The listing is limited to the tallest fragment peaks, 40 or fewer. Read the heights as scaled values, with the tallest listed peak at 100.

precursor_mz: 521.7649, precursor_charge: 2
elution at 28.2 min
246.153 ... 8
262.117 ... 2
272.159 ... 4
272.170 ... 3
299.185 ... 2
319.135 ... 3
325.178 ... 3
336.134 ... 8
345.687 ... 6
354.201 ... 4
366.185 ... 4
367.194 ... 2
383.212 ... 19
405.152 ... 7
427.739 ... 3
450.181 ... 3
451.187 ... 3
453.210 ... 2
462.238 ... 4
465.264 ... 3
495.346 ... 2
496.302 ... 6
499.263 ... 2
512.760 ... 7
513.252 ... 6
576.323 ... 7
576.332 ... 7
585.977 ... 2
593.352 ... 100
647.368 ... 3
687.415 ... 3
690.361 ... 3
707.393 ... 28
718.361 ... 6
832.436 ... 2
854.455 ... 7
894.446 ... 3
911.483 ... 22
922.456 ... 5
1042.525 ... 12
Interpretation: MGFNPLHAR
Confidence: 0.99
Next best: -
Modifications: none | Precursor error: -2.5 ppm | Cleavages seen: 7 of 8 | Protein match: Imidazolonepropionase (hutI, B8H2S2) | Protein's organism: Caulobacter vibrioides | Precursor neutral mass: 1041.515 Da | Order not fixed by the main ion series: A8-R9
Ions assigned: 246.153 = y(2); 262.117 = int(FN); 336.134 = b(3); 345.687 = y(6)-17(2+); 354.201 = y(6)(2+); 366.185 = y(3)-17; 383.212 = y(3); 427.739 = y(7)(2+); 450.181 = b(4); 496.302 = y(4); 512.760 = p-18(2+); 513.252 = p-17(2+); 576.323 = y(5)-17; 593.352 = y(5); 690.361 = y(6)-17; 707.393 = y(6); 854.455 = y(7); 894.446 = y(8)-17; 911.483 = y(8); 1042.525 = p

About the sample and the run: The biological material was derived from Caulobacter vibrioides NA1000. Experimental condition: strain: NA1000; material: whole cells. Protease used: trypsin. The mass spectrometer used for acquisition was timsTOF Pro.